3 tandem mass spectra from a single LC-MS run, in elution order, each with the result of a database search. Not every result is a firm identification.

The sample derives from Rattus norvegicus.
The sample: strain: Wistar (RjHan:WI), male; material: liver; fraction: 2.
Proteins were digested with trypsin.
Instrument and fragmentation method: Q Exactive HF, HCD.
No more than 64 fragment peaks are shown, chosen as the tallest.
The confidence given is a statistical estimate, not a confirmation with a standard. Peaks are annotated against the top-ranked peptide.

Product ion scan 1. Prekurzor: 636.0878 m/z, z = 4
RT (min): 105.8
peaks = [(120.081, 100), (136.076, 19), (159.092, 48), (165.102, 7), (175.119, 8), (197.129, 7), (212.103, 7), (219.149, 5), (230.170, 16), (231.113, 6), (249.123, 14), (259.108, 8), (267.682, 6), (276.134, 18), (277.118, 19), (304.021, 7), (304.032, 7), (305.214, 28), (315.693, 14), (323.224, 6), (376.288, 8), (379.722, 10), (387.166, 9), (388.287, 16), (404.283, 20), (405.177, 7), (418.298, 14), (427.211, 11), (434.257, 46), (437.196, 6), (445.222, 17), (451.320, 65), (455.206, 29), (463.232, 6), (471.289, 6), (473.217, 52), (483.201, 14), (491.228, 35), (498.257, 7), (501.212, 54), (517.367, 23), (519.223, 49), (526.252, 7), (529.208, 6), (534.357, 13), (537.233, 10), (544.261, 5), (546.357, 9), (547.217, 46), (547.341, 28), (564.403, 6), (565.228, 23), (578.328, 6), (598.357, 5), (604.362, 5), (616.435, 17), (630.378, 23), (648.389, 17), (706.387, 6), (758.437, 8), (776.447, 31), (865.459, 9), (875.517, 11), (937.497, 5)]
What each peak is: y1 = 451.32 | y2 = 598.36 | b1 = 434.26 | b2 = 547.34 | b3 = 648.39 | b4 = 776.45 | b5 = 875.52 | y2-CH4SO = 534.36 | y5-CH4SO = 865.46 | b3-H2O = 630.38 | b4-H2O = 758.44 | internal EFQ-H2O = 387.17 | internal EFQ = 405.18 | F immonium = 120.08 | whole tag = 305.21
Call: [+304.2071]-ELTQVFEFQLASEDM[+15.9949]K[+304.2071] picked at isotope +2, probability 90%
Elemental formula: C101[13C]14H181N21[15N]4O36S
From protein: 3-alpha-hydroxysteroid dehydrogenase (Akr1c9, P23457)
Protein positions: 279-294
Organism: Rattus norvegicus
Precursor neutral mass: 2540.322 Da (M+2 peak)

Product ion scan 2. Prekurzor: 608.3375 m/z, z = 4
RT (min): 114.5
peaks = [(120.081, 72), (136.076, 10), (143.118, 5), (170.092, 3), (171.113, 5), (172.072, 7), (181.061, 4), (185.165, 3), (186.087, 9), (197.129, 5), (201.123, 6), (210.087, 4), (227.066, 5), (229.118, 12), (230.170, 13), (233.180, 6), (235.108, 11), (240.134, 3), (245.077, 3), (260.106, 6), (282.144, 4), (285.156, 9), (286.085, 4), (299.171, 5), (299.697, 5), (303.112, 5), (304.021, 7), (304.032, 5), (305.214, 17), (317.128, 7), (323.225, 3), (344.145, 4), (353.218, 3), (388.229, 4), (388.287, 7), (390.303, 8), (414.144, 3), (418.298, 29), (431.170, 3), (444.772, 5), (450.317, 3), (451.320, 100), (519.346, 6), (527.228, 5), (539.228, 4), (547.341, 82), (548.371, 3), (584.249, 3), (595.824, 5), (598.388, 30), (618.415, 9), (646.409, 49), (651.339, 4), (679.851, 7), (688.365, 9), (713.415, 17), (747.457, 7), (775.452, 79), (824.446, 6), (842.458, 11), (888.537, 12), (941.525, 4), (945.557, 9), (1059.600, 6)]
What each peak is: y1 = 451.32 | y2 = 598.39 | y2++ = 299.70 | y3 = 713.42 | y4 = 842.46 | y5 = 941.53 | b1 = 418.30 | b2 = 547.34 | b3 = 646.41 | b4 = 775.45 | b5 = 888.54 | b6 = 945.56 | b7 = 1059.60 | y4-H2O = 824.45 | a1 = 390.30 | a2 = 519.35 | a3 = 618.42 | a4 = 747.46 | internal LG-CO = 143.12 | internal LG = 171.11 | internal GN = 172.07 | internal QG = 186.09 | internal EV-CO = 201.12 | internal ED-H2O = 227.07 | internal EV = 229.12 | internal ED = 245.08 | internal MQ = 260.11 | internal LGN = 285.16 | internal QGL = 299.17 | internal GNM = 303.11 | internal MQG = 317.13 | internal VED = 344.15 | internal GNMQ = 431.17 | F immonium = 120.08 | whole tag = 305.21
Call: [+304.2071]-LEVELGNMQGLVEDFK[+304.2071] picked at isotope +1, probability 99%
Elemental formula: C96[13C]14H179N21[15N]4O33S
From protein: Keratin, type II cytoskeletal 8 (Krt8, Q10758)
Protein positions: 161-176
Organism: Rattus norvegicus
Precursor neutral mass: 2429.321 Da (M+1 peak)

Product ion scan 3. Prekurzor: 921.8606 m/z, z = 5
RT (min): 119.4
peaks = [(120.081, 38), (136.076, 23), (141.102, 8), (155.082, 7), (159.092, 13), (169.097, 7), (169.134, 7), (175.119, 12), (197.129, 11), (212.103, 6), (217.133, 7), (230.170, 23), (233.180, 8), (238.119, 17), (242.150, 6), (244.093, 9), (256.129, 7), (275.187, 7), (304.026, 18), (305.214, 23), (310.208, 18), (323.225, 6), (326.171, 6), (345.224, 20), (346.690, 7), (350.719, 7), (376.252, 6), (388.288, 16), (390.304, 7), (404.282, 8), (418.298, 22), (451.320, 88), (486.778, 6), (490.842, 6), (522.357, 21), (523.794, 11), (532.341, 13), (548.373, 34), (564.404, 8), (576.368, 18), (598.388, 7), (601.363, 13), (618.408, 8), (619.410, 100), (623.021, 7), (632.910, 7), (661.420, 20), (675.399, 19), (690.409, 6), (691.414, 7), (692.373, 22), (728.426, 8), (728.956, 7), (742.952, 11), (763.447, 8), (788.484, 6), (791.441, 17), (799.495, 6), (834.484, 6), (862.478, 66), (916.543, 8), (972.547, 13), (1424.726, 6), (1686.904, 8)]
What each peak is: y1 = 451.32 | y2 = 522.36 | y3 = 619.41 | y3++ = 310.21 | b1 = 418.30 | b2 = 532.34 | b3 = 692.37 | b4 = 791.44 | b5 = 862.48 | a1 = 390.30 | a4 = 763.45 | a5 = 834.48 | internal AP-CO = 141.10 | internal PG = 155.08 | internal AP = 169.10 | internal PGT-H2O = 238.12 | internal EN = 244.09 | internal PGT = 256.13 | F immonium = 120.08 | Y immonium = 136.08 | whole tag = 305.21
Call: [+304.2071]-INC[+57.0215]VAPGTIYSQTAVDNYGELGQTMFEM[+15.9949]AFENIPAK[+304.2071] picked at isotope +1, probability 40%; else [+304.2071]-INC[+57.0215]VAPGTIYSQTAVDNYGELGQTM[+15.9949]FEMAFENIPAK[+304.2071] picked at isotope +1, probability 20%
The site of the modification is ambiguous.
Precursor neutral mass: 4604.267 Da (M+1 peak)